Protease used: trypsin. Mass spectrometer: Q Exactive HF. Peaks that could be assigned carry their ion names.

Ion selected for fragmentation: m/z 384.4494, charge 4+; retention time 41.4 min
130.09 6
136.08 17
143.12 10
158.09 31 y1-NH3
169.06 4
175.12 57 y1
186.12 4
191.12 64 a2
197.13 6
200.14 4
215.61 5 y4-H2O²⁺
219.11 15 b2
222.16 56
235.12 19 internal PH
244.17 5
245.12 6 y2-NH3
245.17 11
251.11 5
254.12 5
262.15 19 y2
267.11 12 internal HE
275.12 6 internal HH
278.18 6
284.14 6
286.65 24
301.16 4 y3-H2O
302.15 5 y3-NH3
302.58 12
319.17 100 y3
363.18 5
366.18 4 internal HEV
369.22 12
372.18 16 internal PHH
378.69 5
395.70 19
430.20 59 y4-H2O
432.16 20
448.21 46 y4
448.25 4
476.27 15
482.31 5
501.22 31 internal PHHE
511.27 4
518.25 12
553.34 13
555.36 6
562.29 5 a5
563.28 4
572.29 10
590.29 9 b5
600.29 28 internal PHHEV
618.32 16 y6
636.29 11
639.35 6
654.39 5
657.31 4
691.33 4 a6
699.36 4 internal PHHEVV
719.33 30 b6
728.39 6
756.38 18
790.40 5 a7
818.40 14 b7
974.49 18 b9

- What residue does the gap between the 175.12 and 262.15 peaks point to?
  Observed difference: 87.03. Matching residue: serine (S). Residue mass: 87.03.

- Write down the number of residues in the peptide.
  14 residues long.

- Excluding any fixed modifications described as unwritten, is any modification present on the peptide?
  No reportable modification.

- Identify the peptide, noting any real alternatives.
    AFPHHEVVGIEGSR (confidence 0.99)

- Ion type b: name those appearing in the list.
  b2, b5, b6, b7 and b9.

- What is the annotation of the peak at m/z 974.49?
  m/z 974.49 is assigned as b9, that is, the first 9 residues (AFPHHEVVG), charge 1+.

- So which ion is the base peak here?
  m/z 319.17 is labelled y3, which refers to the last 3 residues (GSR), charge 1+.

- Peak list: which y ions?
  y1, y2, y3, y4 and y6.